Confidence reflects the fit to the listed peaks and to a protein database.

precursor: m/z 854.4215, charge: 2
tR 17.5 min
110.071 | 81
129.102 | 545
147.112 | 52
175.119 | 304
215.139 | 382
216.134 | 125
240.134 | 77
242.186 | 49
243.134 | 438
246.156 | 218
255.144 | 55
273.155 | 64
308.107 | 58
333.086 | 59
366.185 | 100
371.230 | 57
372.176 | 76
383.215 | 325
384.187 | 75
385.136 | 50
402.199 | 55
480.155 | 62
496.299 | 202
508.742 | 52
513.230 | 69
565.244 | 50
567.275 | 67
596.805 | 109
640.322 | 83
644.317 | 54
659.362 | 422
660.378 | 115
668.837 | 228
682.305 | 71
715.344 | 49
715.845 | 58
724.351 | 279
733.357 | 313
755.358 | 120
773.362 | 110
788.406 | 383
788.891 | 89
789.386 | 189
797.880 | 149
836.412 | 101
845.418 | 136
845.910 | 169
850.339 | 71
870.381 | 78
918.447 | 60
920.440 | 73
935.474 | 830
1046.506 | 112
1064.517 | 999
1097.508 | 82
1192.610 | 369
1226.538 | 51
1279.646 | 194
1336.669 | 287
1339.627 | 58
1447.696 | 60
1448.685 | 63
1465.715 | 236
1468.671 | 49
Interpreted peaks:
- 175.119: y1+ +R
- 246.156: y2+ +A
- 383.215: y3+ +H
- 496.299: y4+ +L
- 659.362: y5+ +Y
- 788.406: y6+ +E
- 935.474: y7+ +F
- 1064.517: y8+ +E
- 1192.610: y9+ +K
- 596.805: y9++
- 1279.646: y10+ +S
- 640.322: y10++
- 1336.669: y11+ +G
- 668.837: y11++
- 1465.715: y12+ +E
- 733.357: y12++
- 797.880: y13++ +E
- 243.134: b2+ +LE
- 372.176: b3+ +E
- 773.362: b7+
- 920.440: b8+ +F
- 366.185: y3-NH3+
- 918.447: y7-NH3+
- 1046.506: y8-H2O+
- 1447.696: y12-H2O+
- 1448.685: y12-NH3+
- 724.351: y12-H2O++
- 755.358: b7-H2O+
- 215.139: a2+
- 845.418: parent-H2O++
- 845.910: parent-NH3++
- 216.134: SK internal
- 255.144: GSK-H2O internal
- 273.155: GSK internal
- 402.199: EGSK internal
- 110.071: Imm-H
Top candidate: LEEGSKEFEYLHAR
Confidence in the match: firm
Modifications: none; Elemental formula: C76H114N20O25; Theoretical neutral mass: 1706.8264 Da; Mass error: +1.2 ppm; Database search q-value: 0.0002; Order taken from the database: none

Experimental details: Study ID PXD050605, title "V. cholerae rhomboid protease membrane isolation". Taxonomy: Vibrio cholerae O1 biovar El Tor str. N16961. Sample details: strain: N16961; material: membrane fraction; fraction: gel band 10. The sample was digested using trypsin. Note that the instrument was Orbitrap Fusion Lumos.